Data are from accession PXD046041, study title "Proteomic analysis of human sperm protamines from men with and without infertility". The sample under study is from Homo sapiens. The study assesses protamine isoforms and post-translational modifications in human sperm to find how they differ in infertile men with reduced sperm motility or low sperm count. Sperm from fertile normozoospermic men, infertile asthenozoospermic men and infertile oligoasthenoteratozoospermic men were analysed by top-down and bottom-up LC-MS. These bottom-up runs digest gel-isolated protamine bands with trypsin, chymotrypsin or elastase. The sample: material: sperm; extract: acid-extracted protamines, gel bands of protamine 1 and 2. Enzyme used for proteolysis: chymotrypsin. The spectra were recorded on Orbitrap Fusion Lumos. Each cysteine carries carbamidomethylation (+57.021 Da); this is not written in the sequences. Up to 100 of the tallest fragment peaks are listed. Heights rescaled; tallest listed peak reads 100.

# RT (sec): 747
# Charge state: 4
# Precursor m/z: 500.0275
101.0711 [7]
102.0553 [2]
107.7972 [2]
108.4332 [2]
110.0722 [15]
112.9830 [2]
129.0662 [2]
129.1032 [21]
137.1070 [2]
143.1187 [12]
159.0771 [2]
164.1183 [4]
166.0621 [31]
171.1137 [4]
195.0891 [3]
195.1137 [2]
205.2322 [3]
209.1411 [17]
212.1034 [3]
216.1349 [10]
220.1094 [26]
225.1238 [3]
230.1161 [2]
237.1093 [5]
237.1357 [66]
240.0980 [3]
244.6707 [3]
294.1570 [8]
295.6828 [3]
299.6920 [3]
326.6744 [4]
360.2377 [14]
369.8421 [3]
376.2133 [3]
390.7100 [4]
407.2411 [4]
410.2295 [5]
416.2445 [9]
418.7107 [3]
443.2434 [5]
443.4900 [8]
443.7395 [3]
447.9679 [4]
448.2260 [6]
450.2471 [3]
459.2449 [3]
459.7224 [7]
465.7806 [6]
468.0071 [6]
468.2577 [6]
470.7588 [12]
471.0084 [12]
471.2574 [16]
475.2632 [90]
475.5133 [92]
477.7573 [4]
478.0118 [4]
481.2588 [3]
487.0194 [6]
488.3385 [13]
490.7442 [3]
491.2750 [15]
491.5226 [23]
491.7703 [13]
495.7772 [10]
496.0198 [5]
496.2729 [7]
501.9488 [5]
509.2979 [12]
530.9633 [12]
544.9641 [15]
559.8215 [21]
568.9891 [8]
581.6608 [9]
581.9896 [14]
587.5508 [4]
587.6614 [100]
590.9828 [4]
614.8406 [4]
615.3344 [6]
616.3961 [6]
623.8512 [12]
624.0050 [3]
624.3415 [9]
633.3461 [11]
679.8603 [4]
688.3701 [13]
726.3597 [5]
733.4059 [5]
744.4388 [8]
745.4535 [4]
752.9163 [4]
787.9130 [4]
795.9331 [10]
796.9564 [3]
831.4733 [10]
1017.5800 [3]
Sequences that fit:
1. VHGLSKEQTSVSGAQKGRK (prob. 0.99)
Elemental formula: C83H145N29O28 | Precursor mass error: -0.2 ppm | Bond coverage: 15 of 18 | Protein's organism: Homo sapiens | Precursor neutral mass: 1996.081 Da
Peak annotations: 101.07 (Imm-Q), 102.06 (Imm-E), 110.07 (Imm-H), 129.07 (int(GA)), 129.10 (y1-H2O), 143.12 (int(GL-CO)), 171.11 (int(GL)), 195.09 (int(HG)), 209.14 (a2), 212.10 (int(QT-H2O)), 216.13 (int(SK)), 230.12 (int(QT)), 237.14 (b2), 244.67 (y4^2+), 294.16 (b3), 360.24 (y3), 376.21 (b7^2+), 407.24 (b4), 416.24 (y8^2+), 459.24 (y13^3+), 465.78 (y9^2+), 475.26 (y18^4+), 475.51 (y18^4+ isotope), 488.34 (y4), 495.78 (prec-NH3^4+), 496.02 (prec-NH3^4+ isotope), 496.27 (prec-NH3^4+ 2nd isotope), 501.95 (y14^3+), 509.30 (y10^2+), 530.96 (y15^3+), 559.82 (y11^2+), 587.66 (y17^3+), 614.84 (y12-H2O^2+), 615.33 (y12-NH3^2+), 616.40 (y5), 623.85 (y12^2+), 633.35 (y18^3+), 679.86 (y13-NH3^2+), 688.37 (y13^2+), 733.41 (b7-H2O), 744.44 (y7), 745.45 (y7 isotope), 795.93 (y15^2+), 831.47 (y8), 1017.58 (y10)